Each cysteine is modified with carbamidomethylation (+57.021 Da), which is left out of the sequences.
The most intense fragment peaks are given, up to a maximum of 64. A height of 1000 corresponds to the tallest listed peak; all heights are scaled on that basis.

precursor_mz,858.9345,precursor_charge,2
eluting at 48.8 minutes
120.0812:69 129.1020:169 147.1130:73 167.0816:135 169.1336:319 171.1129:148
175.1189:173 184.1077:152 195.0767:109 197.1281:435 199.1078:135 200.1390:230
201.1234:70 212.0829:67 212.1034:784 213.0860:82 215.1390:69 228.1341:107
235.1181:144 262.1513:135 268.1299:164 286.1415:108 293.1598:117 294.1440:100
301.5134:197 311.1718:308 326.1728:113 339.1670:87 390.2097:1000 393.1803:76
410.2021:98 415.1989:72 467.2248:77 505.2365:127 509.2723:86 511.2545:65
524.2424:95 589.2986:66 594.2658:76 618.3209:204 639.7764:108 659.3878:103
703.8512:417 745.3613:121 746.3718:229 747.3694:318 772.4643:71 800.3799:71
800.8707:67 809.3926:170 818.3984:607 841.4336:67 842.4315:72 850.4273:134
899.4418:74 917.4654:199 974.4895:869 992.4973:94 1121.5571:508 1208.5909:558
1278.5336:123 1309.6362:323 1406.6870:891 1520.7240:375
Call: VPNPTSFGVAELDGTGR
Confidence: near certain, 99%
Error: +3.8 ppm
Intensity explained: 74%
Cleavages seen: 14 of 16
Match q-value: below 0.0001
Protein match: Glucose-1-phosphate thymidylyltransferase (OGH68_11775, A0ABY6I525)
Measured neutral mass: 1715.854 Da
Assignments: 120.08 (F immonium) | 169.13 (a2+) | 171.11 (int. VA) | 175.12 (y1+) | 184.11 (int. PN-CO) | 197.13 (b2+) | 199.11 (int. PT) | 212.10 (int. PN) | 228.13 (int. GVA) | 268.13 (int. PTS-H2O) | 286.14 (int. PTS) | 293.16 (b3-H2O+) | 294.14 (b3-NH3+) | 311.17 (b3+) | 390.21 (y4+) | 410.20 (int. PNPT) | 505.24 (y5+) | 509.27 (b5+) | 589.30 (int. PTSFGV) | 618.32 (y6+) | 703.85 (y14++) | 747.37 (y7+) | 809.39 (y16++) | 818.40 (y8+) | 917.47 (y9+) | 974.49 (y10+) | 1121.56 (y11+) | 1208.59 (y12+) | 1309.64 (y13+) | 1406.69 (y14+) | 1520.72 (y15+)

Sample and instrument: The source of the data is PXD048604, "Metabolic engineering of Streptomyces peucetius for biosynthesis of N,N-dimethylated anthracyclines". Species of origin: Streptomyces peucetius subsp. caesius. Protease used: trypsin. Run on Q Exactive HF, fragmented with HCD.